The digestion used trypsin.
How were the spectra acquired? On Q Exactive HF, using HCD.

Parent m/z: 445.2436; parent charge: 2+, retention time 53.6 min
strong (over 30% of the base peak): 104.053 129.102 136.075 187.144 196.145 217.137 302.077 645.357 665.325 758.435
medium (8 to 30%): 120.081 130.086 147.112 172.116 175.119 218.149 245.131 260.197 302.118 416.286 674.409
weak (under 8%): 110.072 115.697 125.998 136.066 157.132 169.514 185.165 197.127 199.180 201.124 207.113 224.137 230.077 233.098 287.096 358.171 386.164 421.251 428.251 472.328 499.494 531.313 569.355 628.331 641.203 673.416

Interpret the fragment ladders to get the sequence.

Neutral mass 888.473 Da (precursor m/z 445.2436, 2+).

y ions in order from the C-terminus, measured from water plus a proton (19.018):
y1 147.112: +128.094 = K
y2 260.197: +113.085 = L/I
y? 416.286: +156.089 = possibly R, or G + V (order not shown)
y? 531.313: +115.027 = D
y? 645.357: +114.044 = N
y? 758.435: +113.078 = L/I
From the last y ion up to MH+: 131.04 = M

The steps fix MLND[gap 156.089]LK, where a mass stands for residues that they leave open. Each L may be isoleucine.

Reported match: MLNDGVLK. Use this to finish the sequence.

156.089: GV, 156.090 by calculation
The peptide's calculated mass is 888.474 Da.

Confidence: 0.99
Peaks accounted for: 104.053 [imm. M], 129.102 [y1-H2O+], 130.086 [y1-NH3+], 147.112 [y1+], 217.137 [a2+], 230.077 [ND internal], 245.131 [b2+], 260.197 [y2+], 287.096 [NDG internal], 386.164 [NDGV internal], 416.286 [y4+], 531.313 [y5+], 628.331 [y6-NH3+], 645.357 [y6+], 758.435 [y7+]